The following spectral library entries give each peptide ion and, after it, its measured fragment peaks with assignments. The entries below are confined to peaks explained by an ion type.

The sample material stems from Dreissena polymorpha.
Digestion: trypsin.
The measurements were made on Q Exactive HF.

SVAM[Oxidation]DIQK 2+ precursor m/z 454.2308
72.081, 100 (V immonium)
104.053, 24 (M immonium)
275.171, 20 (y2)
159.113, 19 (a2)
86.097, 17 (L/I immonium)
258.144, 16 (b3)
129.102, 15 (y1-H2O)
187.108, 13 (b2)
84.081, 12 (K-NH3 immonium)
147.112, 10 (y1)
257.161, 9 (y2-H2O)
130.086, 8 (y1-NH3)
721.354, 7 (y6)
191.084, 5 (internal AM[Oxidation]-CO)
219.080, 5 (internal AM[Oxidation])
503.283, 5 (y4)
88.040, 4 (D immonium)
388.255, 3 (y3)
84.045, 2 (Q-NH3 immonium)
101.071, 2 (Q immonium)
447.190, 2 (internal AM[Oxidation]DI)
240.134, 2 (b3-H2O)
Confidence: near certain

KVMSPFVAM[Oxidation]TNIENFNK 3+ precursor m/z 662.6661
216.098, 100 (internal TN)
690.362, 93 (b6)
147.113, 71 (y1)
789.429, 56 (b7)
651.311, 52 (y5)
522.268, 43 (y4)
979.475, 42 (y8)
860.469, 41 (b8)
764.393, 37 (y6)
261.156, 34 (y2)
245.128, 33 (internal PF)
408.224, 30 (y3)
878.434, 28 (y7)
344.196, 26 (internal PFV)
446.245, 22 (b4)
633.297, 22 (y5-H2O)
217.134, 20 (internal PF-CO)
262.119, 20 (internal NF)
562.269, 20 (internal PFVAM[Oxidation])
244.129, 19 (y2-NH3)
1133.557, 17 (y10-CH4SO)
219.079, 17 (internal MS)
543.295, 16 (b5)
428.230, 15 (b4-H2O)
415.234, 14 (internal PFVA)
234.123, 13 (internal NF-CO)
359.208, 13 (b3)
332.160, 12 (internal SPF)
211.144, 12 (b2-NH3)
171.113, 12 (internal VA)
357.178, 8 (internal NIE)
Confidence: near certain

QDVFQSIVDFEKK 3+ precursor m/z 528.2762
120.081, 100 (F immonium)
129.102, 62 (y1-H2O)
765.415, 48 (y6)
666.347, 35 (y5)
275.208, 27 (y2)
551.320, 23 (y4)
965.530, 22 (y8)
201.124, 16 (internal SI)
343.162, 16 (b3)
147.113, 14 (y1)
276.134, 14 (internal FQ)
173.129, 14 (internal SI-CO)
687.312, 12 (b6-H2O)
263.103, 11 (internal DF)
130.086, 11 (y1-NH3)
227.064, 9 (b2-NH3)
325.151, 7 (b3-H2O)
600.282, 7 (b5-H2O)
244.093, 7 (b2)
187.108, 6 (internal DV-CO)
878.499, 6 (y7)
215.103, 6 (internal DV)
472.216, 5 (b4-H2O)
235.109, 4 (internal DF-CO)
183.113, 4 (internal SI-H2O)
404.247, 4 (y3)
326.136, 4 (b3-NH3)
362.171, 4 (internal DVF)
226.083, 4 (b2-H2O)
392.143, 4 (internal DFE)
Confidence: near certain

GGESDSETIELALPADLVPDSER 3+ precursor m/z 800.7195
603.274, 100 (y5)
1098.542, 94 (y10)
284.124, 46 (internal PAD)
391.193, 33 (y3)
1200.581, 30 (precursor++)
397.209, 27 (internal LPAD)
702.343, 25 (y6)
930.453, 22 (y8)
815.428, 21 (y7)
1001.491, 15 (y9)
1005.396, 11 (b10)
175.119, 10 (y1)
549.773, 10 (y10++)
1171.519, 9 (b12-H2O)
586.246, 9 (y5-NH3)
987.388, 9 (b10-H2O)
496.275, 8 (internal PADLV)
1189.531, 8 (b12)
169.097, 8 (internal PA)
858.347, 6 (b9-H2O)
1118.477, 5 (b11)
1211.623, 5 (y11)
876.359, 4 (b9)
1302.615, 4 (b13)
745.266, 4 (b8-H2O)
506.220, 4 (y4)
302.139, 4 (y5++)
446.152, 4 (b5)
1282.657, 4 (y12)
763.278, 3 (b8)
244.092, 2 (b3)
Confidence: near certain